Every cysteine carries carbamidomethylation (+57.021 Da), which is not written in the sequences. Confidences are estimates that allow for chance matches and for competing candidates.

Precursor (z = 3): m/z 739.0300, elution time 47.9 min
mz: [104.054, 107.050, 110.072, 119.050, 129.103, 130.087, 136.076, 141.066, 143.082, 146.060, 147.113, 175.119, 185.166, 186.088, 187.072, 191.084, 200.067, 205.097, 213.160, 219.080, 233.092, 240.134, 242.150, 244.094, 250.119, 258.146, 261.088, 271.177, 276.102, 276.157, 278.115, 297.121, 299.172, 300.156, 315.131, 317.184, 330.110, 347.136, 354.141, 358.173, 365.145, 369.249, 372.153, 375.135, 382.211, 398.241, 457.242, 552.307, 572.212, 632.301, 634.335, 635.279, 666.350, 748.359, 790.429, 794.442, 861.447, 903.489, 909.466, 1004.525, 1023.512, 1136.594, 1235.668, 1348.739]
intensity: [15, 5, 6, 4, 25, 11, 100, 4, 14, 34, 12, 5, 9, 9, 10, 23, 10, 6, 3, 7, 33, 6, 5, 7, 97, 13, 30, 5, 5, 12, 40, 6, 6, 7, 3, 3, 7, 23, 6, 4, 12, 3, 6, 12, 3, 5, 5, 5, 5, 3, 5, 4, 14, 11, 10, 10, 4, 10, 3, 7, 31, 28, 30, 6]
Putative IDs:
- NYSMGEGGAIVINDKNYIEK - 0.99
PTMs: none
Chemical formula: C96H151N25O33S
Monoisotopic mass: 2214.0627 Da
Precursor mass error: +2.5 ppm
Bonds covered: 12 of 19
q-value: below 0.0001
Source protein: dTDP-4-amino-4,6-dideoxygalactose transaminase (rffA, A0AAE6ITN6)
Protein positions: 182-201
Ions assigned:
104.054  immonium M
129.103  y1-H2O+
130.087  y1-NH3+
136.076  immonium Y
147.113  y1+
185.166  internal IV-CO
186.088  internal GGA
187.072  internal GE
191.084  internal SM-CO
213.160  internal IV
219.080  internal SM
242.150  internal GAI
244.094  internal GEG
250.119  a2+
258.146  y2-H2O+
261.088  b2-NH3+
276.102  internal SMG
276.157  y2+
278.115  b2+
299.172  internal GGAI
315.131  internal EGGA
347.136  b3-H2O+
358.173  internal NDK
365.145  b3+
375.135  internal MGEG
552.307  y4+
666.350  y5+
794.442  y6+
909.466  y7+
1023.512  y8+
1136.594  y9+
1235.668  y10+
1348.739  y11+

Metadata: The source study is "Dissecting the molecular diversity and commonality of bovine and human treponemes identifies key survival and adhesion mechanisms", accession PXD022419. Conditions of this sample: material: cell pellet. Digested with trypsin. MS used: Q Exactive.